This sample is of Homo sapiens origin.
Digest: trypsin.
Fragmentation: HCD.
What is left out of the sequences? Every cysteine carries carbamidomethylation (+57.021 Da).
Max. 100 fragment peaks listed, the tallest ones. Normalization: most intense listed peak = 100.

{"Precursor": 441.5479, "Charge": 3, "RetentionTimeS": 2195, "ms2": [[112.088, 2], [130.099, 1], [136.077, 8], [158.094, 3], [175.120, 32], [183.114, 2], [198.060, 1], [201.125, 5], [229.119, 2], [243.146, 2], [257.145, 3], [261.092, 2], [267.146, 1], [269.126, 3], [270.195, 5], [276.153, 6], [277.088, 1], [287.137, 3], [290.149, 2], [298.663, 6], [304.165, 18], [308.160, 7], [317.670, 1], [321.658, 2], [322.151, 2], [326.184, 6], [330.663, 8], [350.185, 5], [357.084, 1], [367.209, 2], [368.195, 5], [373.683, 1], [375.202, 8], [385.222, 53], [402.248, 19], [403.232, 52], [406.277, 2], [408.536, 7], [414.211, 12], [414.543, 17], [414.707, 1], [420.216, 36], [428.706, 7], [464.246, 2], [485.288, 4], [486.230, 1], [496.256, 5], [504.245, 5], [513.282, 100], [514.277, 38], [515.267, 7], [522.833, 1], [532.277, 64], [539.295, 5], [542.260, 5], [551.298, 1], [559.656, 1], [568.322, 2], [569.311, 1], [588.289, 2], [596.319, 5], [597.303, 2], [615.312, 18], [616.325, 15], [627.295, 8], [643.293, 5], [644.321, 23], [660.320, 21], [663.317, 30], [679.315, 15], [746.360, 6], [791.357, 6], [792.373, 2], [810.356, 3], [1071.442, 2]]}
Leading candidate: RLDQM[Oxidation]MEVER
Assignment confidence: 0.90
Runners-up: RLDQMM[Oxidation]EVER [0.10]
PTMs: oxidation on M5
Mass error: +7.6 ppm
Explained intensity: 63%
Protein match: Cilia- and flagella-associated protein 45 (CFAP45, Q9UL16)
Residues: 227-236
Protein's organism: Homo sapiens
Observed mass: 1321.622 Da
Peak identities (top candidate):
175.120 y1
304.165 y2
403.232 y3
532.277 y4
663.317 y5
810.356 y6
270.195 b2
385.222 b3
513.282 b4
257.145 b4 2+
660.320 b5
330.663 b5 2+
791.357 b6
158.094 y1-NH3
287.137 y2-NH3
746.360 y6-CH4SO
367.209 b3-H2O
368.195 b3-NH3
496.256 b4-NH3
596.319 b5-CH4SO
643.293 b5-NH3
321.658 b5-H2O 2+
322.151 b5-NH3 2+
485.288 a4
420.216 prec-CH4SO 3+
201.125 int LD-CO
229.119 int LD
261.092 int ME
112.088 imm(R-NH3)